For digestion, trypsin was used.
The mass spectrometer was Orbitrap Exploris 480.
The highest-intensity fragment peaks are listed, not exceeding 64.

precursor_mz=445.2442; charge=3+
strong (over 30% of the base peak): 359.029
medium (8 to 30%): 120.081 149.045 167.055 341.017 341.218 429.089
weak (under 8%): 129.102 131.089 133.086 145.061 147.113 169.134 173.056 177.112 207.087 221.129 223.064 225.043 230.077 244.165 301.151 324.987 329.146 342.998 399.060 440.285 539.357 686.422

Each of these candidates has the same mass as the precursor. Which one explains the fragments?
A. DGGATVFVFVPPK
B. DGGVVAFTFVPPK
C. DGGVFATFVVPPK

Answer: C

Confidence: 0.99
Identified fragments: imm(F) 120.08, y1-H2O 129.10, a2 145.06, y1 147.11, b2 173.06, b3 230.08, y2 244.17, a4 301.15, b4 329.15, y3 341.22, y4 440.29, y5 539.36, y6 686.42